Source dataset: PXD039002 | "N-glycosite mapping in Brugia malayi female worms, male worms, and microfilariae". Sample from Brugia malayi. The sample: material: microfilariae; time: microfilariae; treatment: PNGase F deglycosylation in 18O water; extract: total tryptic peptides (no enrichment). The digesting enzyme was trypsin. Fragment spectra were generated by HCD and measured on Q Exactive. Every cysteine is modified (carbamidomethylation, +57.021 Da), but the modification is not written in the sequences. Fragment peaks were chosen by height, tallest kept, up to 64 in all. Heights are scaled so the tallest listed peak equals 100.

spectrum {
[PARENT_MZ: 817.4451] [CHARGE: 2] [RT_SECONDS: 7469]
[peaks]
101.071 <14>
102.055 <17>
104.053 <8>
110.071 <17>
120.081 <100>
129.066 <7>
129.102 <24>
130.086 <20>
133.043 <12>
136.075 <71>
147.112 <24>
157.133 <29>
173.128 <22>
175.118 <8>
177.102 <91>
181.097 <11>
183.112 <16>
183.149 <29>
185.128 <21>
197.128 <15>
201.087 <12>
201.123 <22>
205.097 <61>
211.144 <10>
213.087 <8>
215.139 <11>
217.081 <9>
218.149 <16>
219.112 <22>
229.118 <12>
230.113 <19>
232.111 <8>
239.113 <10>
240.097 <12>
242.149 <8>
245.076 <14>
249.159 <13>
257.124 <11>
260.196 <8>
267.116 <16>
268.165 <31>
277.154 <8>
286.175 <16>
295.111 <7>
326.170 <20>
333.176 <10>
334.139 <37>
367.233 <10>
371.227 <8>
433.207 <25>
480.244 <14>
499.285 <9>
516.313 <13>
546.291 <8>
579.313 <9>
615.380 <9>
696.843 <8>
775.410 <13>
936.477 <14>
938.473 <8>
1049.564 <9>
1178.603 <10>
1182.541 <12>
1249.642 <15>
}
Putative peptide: ALTVAELTQQVFDAK
Confidence in the match: 99%
Also possible: -
Precursor mass error: +2.1 ppm
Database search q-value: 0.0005
Precursor neutral mass: 1632.876 Da
Matched peaks:
  147.112 y1 +K
  218.149 y2 +A
  333.176 y3 +D
  480.244 y4 +F
  579.313 y5 +V
  936.477 y8 +TQQ
  1049.564 y9 +L
  1178.603 y10 +E
  1249.642 y11 +A
  185.128 b2 +AL
  286.175 b3 +T
  129.102 y1-H2O
  130.086 y1-NH3
  201.123 y2-NH3
  268.165 b3-H2O
  367.233 b4-H2O
  157.133 a2
  334.139 internal FDA
  433.207 internal VFDA
  101.071 Imm-Q
  102.055 Imm-E
  120.081 Imm-F